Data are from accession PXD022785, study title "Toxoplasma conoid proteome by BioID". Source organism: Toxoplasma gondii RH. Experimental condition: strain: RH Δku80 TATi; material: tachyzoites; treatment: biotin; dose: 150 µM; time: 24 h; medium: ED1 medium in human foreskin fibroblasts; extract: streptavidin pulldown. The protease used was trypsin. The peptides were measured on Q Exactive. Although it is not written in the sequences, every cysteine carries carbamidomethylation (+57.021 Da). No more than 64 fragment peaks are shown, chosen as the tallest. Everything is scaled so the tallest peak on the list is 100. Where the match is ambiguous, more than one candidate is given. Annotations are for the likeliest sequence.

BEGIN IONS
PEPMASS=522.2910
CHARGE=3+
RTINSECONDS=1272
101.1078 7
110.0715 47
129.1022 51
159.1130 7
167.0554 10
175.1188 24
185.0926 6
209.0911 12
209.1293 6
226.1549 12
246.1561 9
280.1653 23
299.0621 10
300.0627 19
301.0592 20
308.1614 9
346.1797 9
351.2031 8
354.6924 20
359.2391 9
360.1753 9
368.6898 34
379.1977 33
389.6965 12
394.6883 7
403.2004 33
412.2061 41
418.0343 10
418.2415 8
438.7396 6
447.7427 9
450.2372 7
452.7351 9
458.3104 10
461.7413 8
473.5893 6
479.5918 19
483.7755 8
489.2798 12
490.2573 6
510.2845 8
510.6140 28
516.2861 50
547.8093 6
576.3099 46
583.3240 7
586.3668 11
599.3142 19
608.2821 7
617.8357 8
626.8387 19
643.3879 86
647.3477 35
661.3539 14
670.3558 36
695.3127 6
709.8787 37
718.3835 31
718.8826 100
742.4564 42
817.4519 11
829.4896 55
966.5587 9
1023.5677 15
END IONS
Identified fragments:
ion	m/z
y1+ +R	175.1188
y2+ +A	246.1561
y3+ +L	359.2391
y4+ +V	458.3104
y5+ +Q	586.3668
y6+ +G	643.3879
y7+ +V	742.4564
y8+ +S	829.4896
y9++ +H	483.7755
y10+ +G	1023.5677
y11++ +A	547.8093
y12++ +A	583.3240
y13++ +S	626.8387
y14++ +S	670.3558
y15++ +P	718.8826
y15+++	479.5918
b2+ +KP	226.1549
b7+	599.3142
b8++ +H	368.6898
b9++ +S	412.2061
b10++ +V	461.7413
y13-H2O++	617.8357
y14-H2O++	661.3539
y15-H2O++	709.8787
b2-NH3+	209.1293
b8-NH3++	360.1753
b9-H2O++	403.2004
b10-H2O++	452.7351
a1+	101.1078
precursor-H2O+++	516.2861
int PS	185.0926
imm. H	110.0715
Proposed peptides:
#1 KPSSAAGHSVGQVLAR	secure
PTMs: none | Formula: C66H113N23O21 | Theoretical neutral mass: 1563.8481 Da | Mass error: +1.9 ppm | Share of listed intensity explained: 62% | Bond coverage: 15 of 15 | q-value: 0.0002 | Order taken from the database: none